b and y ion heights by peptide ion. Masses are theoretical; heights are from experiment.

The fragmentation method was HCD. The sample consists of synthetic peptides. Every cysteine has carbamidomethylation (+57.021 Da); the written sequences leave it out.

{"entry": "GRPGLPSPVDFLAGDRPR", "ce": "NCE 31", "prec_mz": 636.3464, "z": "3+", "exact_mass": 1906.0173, "msms": [[214.6400, 100, "y3 2+"], [847.4547, 95, "y16 2+"], [466.2591, 79, "y8 2+"], [976.5211, 58, "b10"], [713.8755, 51, "y13 2+"], [214.1299, 36, "b2"], [671.3583, 27, "y6"], [665.3729, 24, "b7"], [1479.7590, 24, "b15"], [175.1190, 20, "y1"], [272.1717, 16, "y2"], [600.3212, 14, "y5"], [1123.5895, 14, "b11"], [428.2728, 13, "y3"], [818.4337, 13, "b16 2+"], [481.2881, 13, "b5"], [562.2984, 11, "b11 2+"], [621.8331, 11, "y11 2+"], [488.7642, 10, "b10 2+"], [784.4424, 9, "y7"], [931.5108, 8, "y8"], [798.9283, 8, "y15 2+"], [381.7165, 8, "b8 2+"], [1046.5377, 8, "y9"], [392.7249, 7, "y7 2+"], [523.7725, 7, "y9 2+"], [866.9601, 7, "b17 2+"], [336.1828, 6, "y6 2+"], [618.8404, 6, "b12 2+"], [861.4941, 4, "b9"], [333.1901, 3, "b7 2+"], [431.2507, 3, "b9 2+"], [289.6741, 3, "b6 2+"], [368.2041, 3, "b4"], [770.4175, 3, "y14 2+"], [300.6642, 3, "y5 2+"]]}

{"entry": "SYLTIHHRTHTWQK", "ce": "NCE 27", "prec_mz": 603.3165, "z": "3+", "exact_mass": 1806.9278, "msms": [[779.4235, 100, "y12 2+"], [722.8815, 62, "y11 2+"], [251.1026, 38, "b2"], [615.8156, 29, "y9 2+"], [547.2861, 15, "y8 2+"], [672.3576, 13, "y10 2+"], [831.4184, 11, "b13 2+"], [147.1128, 10, "y1"], [715.3774, 7, "b6"], [364.1867, 6, "b3"], [767.3891, 5, "b12 2+"], [275.1714, 4, "y2"], [1093.5649, 4, "y8"], [465.2344, 4, "b4"], [478.7567, 3, "y7 2+"], [562.2984, 3, "y4"]]}

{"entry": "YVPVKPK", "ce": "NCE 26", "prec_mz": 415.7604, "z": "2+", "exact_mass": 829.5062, "msms": [[568.3817, 100, "y5"], [284.6945, 83, "y5 2+"], [263.1390, 20, "b2"], [244.1656, 8, "y2"], [372.2605, 7, "y3"], [471.3289, 4, "y4"], [334.2287, 1, "y6 2+"], [667.4501, 1, "y6"]]}

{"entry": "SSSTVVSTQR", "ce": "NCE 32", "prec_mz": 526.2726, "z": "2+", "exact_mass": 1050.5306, "msms": [[491.2572, 100, "y4"], [590.3256, 40, "y5"], [175.1190, 26, "y1"], [175.0713, 18, "b2"], [689.3940, 15, "y6"], [303.1775, 9, "y2"], [790.4418, 7, "y7"], [877.4738, 7, "y8"], [404.2252, 3, "y3"]]}

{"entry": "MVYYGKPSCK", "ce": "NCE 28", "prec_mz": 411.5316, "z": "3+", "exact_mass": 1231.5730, "msms": [[501.7393, 100, "y8 2+"], [491.2282, 85, "y4"], [676.3447, 73, "y6"], [839.4080, 47, "y7"], [839.4120, 47, "b7"], [420.2076, 44, "y7 2+"], [420.2097, 44, "b7 2+"], [551.2735, 41, "y9 2+"], [231.1162, 21, "b2"], [246.1178, 13, "y4 2+"], [394.1755, 10, "y3"], [147.1128, 9, "y1"], [307.1435, 8, "y2"], [338.6760, 6, "y6 2+"], [619.3232, 6, "y5"], [1002.4713, 5, "y8"], [310.1653, 2, "y5 2+"]]}

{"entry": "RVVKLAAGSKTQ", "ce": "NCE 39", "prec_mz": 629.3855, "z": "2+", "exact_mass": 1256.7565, "msms": [[147.0764, 100, "y1"], [248.1241, 61, "y2"], [505.8271, 53, "b10 2+"], [1010.6469, 53, "b10"], [795.5200, 46, "b8"], [556.3510, 46, "b11 2+"], [882.5519, 34, "b9"], [738.4985, 33, "b7"], [483.3402, 32, "b4"], [355.2452, 32, "b3"], [596.4243, 23, "b5"], [667.4614, 21, "b6"], [591.3097, 11, "y6"], [398.2636, 7, "b8 2+"]]}

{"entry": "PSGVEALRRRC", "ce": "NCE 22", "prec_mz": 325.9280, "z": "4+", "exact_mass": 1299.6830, "msms": [[401.8840, 100, "y10 3+"], [372.8734, 17, "y9 3+"], [277.8292, 7, "y6 3+"], [480.7614, 4, "y7 2+"], [558.8064, 3, "y9 2+"], [530.2957, 2, "y8 2+"], [416.2401, 2, "y6 2+"], [353.8662, 2, "y8 3+"], [185.0921, 1, "b2"], [341.1819, 1, "b4"], [470.2245, 1, "b5"], [320.8434, 1, "y7 3+"], [374.8879, 1, "b10 3+"], [242.1135, 1, "b3"]]}

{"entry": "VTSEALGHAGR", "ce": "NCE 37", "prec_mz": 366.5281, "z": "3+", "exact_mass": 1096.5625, "msms": [[497.2579, 100, "y5"], [303.1775, 47, "y3"], [681.3791, 44, "y7"], [610.3420, 43, "y6"], [220.6219, 29, "y4 2+"], [175.1190, 26, "y1"], [440.2365, 24, "y4"], [249.1326, 19, "y5 2+"], [232.1404, 18, "y2"], [810.4217, 11, "y8"], [305.6746, 9, "y6 2+"], [201.1234, 8, "b2"], [341.1932, 7, "y7 2+"], [462.2327, 6, "b10 2+"], [897.4537, 3, "y9"]]}

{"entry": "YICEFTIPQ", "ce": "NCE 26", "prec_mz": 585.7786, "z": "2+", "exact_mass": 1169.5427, "msms": [[244.1292, 100, "y2"], [814.3440, 10, "b6"], [147.0764, 7, "y1"], [927.4280, 5, "b7"], [357.2133, 5, "y3"], [566.2279, 4, "b4"]]}

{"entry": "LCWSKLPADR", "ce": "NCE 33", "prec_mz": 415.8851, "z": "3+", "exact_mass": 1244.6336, "msms": [[458.2358, 100, "y4"], [175.1190, 40, "y1"], [571.3198, 24, "y5"], [786.4468, 22, "y7"], [274.1220, 21, "b2"], [229.6215, 20, "y4 2+"], [361.1830, 17, "y3"], [699.4148, 10, "y6"], [290.1459, 5, "y2"], [566.7820, 4, "y9 2+"], [675.3283, 3, "b5"], [350.2110, 3, "y6 2+"], [486.7667, 3, "y8 2+"], [393.7271, 2, "y7 2+"], [547.2333, 2, "b4"], [478.7548, 1, "b8 2+"], [181.0951, 1, "y3 2+"], [972.5261, 1, "y8"], [286.1635, 1, "y5 2+"]]}

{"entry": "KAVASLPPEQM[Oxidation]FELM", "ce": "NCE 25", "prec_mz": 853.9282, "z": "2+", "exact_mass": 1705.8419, "msms": [[570.3610, 100, "b6"], [1137.4955, 65, "y9"], [722.8607, 22, "b13 2+"], [263.1424, 15, "y2"], [779.4027, 13, "b14 2+"], [584.8052, 12, "b11 2+"], [658.3394, 7, "b12 2+"], [457.2769, 7, "b5"], [370.2449, 7, "b4"], [299.2078, 6, "b3"], [667.4138, 6, "b7"], [1168.6030, 6, "b11"], [1021.5677, 5, "b10"], [1040.4427, 5, "y8"], [150.0583, 4, "y1"], [893.5091, 4, "b9"], [1444.7141, 4, "b13"], [1315.6715, 3, "b12"], [814.3474, 2, "y6"], [392.1850, 2, "y3"], [511.2875, 2, "b10 2+"], [539.2534, 2, "y4"], [1250.5796, 2, "y10"], [686.2888, 2, "y5"], [200.1394, 2, "b2"], [1408.6487, 1, "y12"]]}

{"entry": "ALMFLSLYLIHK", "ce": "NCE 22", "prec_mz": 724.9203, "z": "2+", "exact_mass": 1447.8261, "msms": [[873.5193, 100, "y7"], [632.8597, 96, "y10 2+"], [986.6033, 68, "y8"], [1133.6718, 58, "y9"], [673.4032, 28, "y5"], [185.1284, 25, "b2"], [284.1717, 21, "y2"], [567.3395, 21, "y9 2+"], [147.1128, 21, "y1"], [463.2374, 20, "b4"], [786.4872, 20, "y6"], [510.3398, 20, "y4"], [576.3214, 20, "b5"], [1264.7123, 19, "y10"], [316.1689, 19, "b3"]]}

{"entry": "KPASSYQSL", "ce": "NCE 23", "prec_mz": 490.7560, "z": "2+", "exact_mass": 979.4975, "msms": [[762.3781, 100, "b7"], [219.1339, 82, "y2"], [849.4101, 40, "b8"], [634.3195, 30, "b6"], [132.1019, 27, "y1"], [425.2087, 22, "b8 2+"], [381.6927, 17, "b7 2+"], [471.2562, 6, "b5"], [347.1925, 5, "y3"], [384.2242, 5, "b4"], [297.1921, 4, "b3"], [226.1550, 2, "b2"], [317.6634, 2, "b6 2+"], [852.4098, 1, "y8"], [597.2878, 1, "y5"], [684.3199, 1, "y6"], [510.2558, 1, "y4"], [755.3570, 1, "y7"]]}